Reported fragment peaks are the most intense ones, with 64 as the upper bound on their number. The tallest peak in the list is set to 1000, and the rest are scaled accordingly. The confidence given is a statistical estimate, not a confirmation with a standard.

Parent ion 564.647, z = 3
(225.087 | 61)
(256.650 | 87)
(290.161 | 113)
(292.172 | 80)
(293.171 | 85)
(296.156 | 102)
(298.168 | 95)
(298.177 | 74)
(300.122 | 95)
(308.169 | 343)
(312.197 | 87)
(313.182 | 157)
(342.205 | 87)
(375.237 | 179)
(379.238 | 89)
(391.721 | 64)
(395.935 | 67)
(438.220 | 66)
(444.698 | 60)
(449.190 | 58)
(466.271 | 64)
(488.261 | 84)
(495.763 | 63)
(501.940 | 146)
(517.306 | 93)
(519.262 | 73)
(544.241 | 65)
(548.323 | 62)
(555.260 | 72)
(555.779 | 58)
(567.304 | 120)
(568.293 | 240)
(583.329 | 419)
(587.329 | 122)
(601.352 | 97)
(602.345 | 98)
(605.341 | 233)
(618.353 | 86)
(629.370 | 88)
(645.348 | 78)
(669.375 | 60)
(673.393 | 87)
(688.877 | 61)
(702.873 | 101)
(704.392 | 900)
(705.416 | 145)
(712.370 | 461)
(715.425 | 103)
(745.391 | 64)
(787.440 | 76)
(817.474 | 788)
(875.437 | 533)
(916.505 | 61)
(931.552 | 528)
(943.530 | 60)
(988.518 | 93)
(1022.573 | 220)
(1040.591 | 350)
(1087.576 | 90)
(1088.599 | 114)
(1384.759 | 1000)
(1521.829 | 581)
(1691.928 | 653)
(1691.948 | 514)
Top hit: AVHPTVVLYEAHSIR
Confidence: confident
Mods: none; Formula: C77H122N22O21; Calculated mass: 1690.9155 Da; Share of listed intensity explained: 45%; Protein's organism: Caulobacter vibrioides; Precursor neutral mass: 1690.919 Da; Order not shown by the fragments: A1-V2, P4-V6, I14-R15
Peak annotations: y3 +SIR 375.237, y4^2+ +H 256.650, y5 +A 583.329, y5^2+ 292.172, y6 +E 712.370, y7 +Y 875.437, y7^2+ 438.220, y8 +L 988.518, y9 +V 1087.576, y12 +PTV 1384.759, y13 +H 1521.829, b3 +AVH 308.169, b6 +PTV 605.341, b13^2+ 702.873, b3-H2O 290.161, b5-H2O 488.261, b6-H2O 587.329, p 1691.928, internal-PTV 298.177, internal-PTVVLY 673.393

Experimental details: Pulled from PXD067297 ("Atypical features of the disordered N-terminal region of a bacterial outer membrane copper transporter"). Sample from Caulobacter vibrioides NA1000. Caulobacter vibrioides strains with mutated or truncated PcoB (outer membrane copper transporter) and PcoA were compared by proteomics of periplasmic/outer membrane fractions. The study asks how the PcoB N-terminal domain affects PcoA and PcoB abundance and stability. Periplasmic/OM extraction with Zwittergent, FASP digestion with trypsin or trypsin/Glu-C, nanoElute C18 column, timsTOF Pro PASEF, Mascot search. Experimental condition: strain: NA1000; medium: PYE. The digestion used trypsin. Recorded on timsTOF Pro.